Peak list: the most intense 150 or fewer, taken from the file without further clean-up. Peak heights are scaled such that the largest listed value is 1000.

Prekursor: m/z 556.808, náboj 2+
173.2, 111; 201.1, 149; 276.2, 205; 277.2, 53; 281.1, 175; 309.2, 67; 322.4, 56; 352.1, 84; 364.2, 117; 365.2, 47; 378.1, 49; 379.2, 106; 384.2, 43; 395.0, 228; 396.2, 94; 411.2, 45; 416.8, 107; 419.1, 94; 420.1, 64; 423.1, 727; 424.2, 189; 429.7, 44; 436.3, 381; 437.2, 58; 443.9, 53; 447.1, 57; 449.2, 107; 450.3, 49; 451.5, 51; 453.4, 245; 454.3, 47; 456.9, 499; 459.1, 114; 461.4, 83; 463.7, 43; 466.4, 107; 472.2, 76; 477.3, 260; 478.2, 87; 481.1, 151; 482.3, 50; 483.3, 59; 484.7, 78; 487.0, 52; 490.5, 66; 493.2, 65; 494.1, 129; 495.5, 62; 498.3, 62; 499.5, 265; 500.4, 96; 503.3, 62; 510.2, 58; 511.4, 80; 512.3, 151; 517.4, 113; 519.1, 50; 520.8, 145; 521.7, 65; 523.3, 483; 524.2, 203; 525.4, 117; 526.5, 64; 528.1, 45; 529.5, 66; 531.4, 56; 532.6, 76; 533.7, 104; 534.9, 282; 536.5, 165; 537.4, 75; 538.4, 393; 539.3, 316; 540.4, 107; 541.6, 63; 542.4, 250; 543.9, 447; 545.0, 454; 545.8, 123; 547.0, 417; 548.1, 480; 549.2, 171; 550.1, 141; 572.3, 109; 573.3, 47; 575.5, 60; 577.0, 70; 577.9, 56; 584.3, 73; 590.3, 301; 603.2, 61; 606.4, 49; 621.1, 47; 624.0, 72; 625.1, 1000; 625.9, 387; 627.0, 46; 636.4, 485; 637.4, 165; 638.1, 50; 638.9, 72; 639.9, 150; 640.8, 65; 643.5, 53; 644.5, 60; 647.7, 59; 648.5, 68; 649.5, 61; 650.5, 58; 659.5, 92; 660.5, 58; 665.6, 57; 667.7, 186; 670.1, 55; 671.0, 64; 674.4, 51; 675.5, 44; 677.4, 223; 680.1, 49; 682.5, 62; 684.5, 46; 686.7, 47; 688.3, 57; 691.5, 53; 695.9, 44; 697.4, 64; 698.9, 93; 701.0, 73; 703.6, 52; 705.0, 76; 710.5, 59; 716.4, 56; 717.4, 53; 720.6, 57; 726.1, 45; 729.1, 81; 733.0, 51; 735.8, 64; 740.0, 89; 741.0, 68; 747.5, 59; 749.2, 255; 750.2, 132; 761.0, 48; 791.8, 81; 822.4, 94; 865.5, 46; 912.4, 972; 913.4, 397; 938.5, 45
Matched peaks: 379.2 (y3+ +GFR), 436.3 (y4+ +G), 523.3 (y5+ +S), 636.4 (y6+ +I), 912.4 (y8+ +YL), 456.9 (y8++), 201.1 (b2+ +TV), 364.2 (b3+ +Y), 477.3 (b4+ +L), 590.3 (b5+ +I), 677.4 (b6+ +S), 938.5 (b9+ +GGF), 572.3 (b5-H2O+), 659.5 (b6-H2O+), 716.4 (b7-H2O+), 173.2 (a2+), 449.2 (a4+), 548.1 (precursor-H2O++), 437.2 (y4+ isotope), 478.2 (b4+ isotope), 524.2 (y5+ isotope), 573.3 (b5-H2O+ isotope), 637.4 (y6+ isotope), 913.4 (y8+ isotope)
Assignment: TVYLISGGFR - 99%
Modifications: none; Theoretical neutral mass: 1111.6026 Da; Cleavages seen: 7 of 9; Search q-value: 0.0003; Protein match: phosphoserine phosphatase (KP509_18G051700, A0A8T2SPM9); Position in protein: 172-181; Residues whose order the peaks leave open: T1-V2, G8-F9

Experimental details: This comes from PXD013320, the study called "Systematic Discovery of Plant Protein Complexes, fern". Species: Ceratopteris richardii. Recorded for this sample: run type: fraction series; material: frond extract; extract: native extract, size exclusion chromatography. Proteins were digested with trypsin. Tandem mass spectra were obtained on Orbitrap Fusion. MS2 resolution: low (0.5 m/z tolerance).